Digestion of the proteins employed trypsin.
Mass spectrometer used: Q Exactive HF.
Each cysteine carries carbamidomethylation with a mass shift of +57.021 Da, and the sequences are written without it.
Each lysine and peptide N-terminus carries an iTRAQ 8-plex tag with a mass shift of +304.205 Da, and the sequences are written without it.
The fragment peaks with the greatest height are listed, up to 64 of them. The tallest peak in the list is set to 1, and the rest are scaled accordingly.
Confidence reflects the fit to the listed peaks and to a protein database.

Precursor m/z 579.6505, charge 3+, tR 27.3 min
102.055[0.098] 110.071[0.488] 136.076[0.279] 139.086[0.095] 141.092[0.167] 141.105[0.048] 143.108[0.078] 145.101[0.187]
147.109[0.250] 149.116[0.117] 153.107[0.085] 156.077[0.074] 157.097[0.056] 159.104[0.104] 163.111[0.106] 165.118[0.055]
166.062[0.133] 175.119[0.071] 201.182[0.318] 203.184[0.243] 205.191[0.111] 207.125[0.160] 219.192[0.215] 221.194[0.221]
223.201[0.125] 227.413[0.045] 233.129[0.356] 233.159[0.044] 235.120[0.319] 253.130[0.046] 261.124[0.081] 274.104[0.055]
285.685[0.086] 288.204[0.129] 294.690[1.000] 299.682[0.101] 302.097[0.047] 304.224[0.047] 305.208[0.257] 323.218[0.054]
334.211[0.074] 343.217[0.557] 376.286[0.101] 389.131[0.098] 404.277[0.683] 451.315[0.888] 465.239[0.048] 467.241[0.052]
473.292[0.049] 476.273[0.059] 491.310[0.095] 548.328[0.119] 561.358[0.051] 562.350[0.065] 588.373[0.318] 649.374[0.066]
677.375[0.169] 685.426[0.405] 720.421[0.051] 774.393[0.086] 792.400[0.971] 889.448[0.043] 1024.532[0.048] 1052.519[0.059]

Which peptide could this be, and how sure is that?
VSGEDPYPHK
Assignment confidence: 99%

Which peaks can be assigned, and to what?
immonium E = 102.055, immonium H = 110.071, immonium Y = 136.076, PH-CO internal = 207.125, PH internal = 235.120, SGE internal = 274.104, y_2++ = 294.690, GED internal = 302.097, intact tag = 305.208, y_3++ = 343.217, a_1 = 376.286, SGED internal = 389.131, b_1 = 404.277, y_1 = 451.315, b_2 = 491.310, b_3 = 548.328, y_2 = 588.373, a_4 = 649.374, b_4 = 677.375, y_3 = 685.426, b_5-H2O = 774.393, b_5 = 792.400, b_6 = 889.448, b_7 = 1052.519

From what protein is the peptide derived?
Lysine--tRNA ligase (A0A8C2RM35), residues 122 to 131; number of other genes with the same peptide: 3.